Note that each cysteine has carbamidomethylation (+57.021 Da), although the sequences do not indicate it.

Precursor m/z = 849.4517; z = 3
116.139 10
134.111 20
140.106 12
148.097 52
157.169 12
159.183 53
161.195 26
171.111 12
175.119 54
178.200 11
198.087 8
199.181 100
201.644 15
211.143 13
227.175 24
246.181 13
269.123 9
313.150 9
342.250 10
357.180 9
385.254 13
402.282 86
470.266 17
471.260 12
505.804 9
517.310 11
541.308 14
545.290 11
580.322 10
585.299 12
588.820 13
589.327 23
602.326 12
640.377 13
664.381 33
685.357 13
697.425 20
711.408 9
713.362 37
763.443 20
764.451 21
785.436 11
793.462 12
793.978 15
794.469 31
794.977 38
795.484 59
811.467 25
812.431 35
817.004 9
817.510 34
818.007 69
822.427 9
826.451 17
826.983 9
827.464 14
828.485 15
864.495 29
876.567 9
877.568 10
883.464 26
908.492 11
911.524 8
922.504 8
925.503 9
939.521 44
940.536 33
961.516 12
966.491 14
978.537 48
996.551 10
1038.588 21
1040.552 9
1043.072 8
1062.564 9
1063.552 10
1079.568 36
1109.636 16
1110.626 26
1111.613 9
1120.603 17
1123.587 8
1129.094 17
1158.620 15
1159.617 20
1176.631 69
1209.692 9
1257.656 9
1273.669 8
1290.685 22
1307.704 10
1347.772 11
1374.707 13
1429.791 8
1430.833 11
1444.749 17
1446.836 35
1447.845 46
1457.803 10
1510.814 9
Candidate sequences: {"LIGDAAK[Dimethyl]NQVAM[Oxidation]NPTNTVFDAK[Dimethyl]R": "80%"}
Observed mass: 2545.333 Da
Fragment annotation:
175.119	y1 +R
402.282	y3 +AK[Dimethyl]
201.644	y3++
517.310	y4 +D
664.381	y5 +F
763.443	y6 +V
864.495	y7 +T
978.537	y8 +N
1079.568	y9 +T
1176.631	y10 +P
588.820	y10++
1290.685	y11 +N
227.175	b2 +LI
470.266	b5 +GDA
541.308	b6 +A
697.425	b7 +K[Dimethyl]
811.467	b8 +N
939.521	b9 +Q
1038.588	b10 +V
1109.636	b11 +A
385.254	y3-NH3
961.516	y8-NH3
1062.564	y9-NH3
1158.620	y10-H2O
1159.617	y10-NH3
1273.669	y11-NH3
1444.749	y13-CH4SO
1123.587	y20-NH3++
793.462	b8-H2O
922.504	b9-NH3
883.464	b17-H2O++
199.181	a2
171.111	IG internal
313.150	NPT internal
357.180	IGDA internal

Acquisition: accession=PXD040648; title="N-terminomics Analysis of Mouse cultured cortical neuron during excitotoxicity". organism=Mus musculus. Sample details: strain: C57BL/6; material: primary cortical neurons (embryonic, 7 days in vitro); medium: neurobasal medium with B27; extract: N-terminal peptide enrichment (TAILS); fraction: fraction 2. Proteolysis was carried out with trypsin. The fragmentation method was HCD, and the measurements were made on LTQ Orbitrap.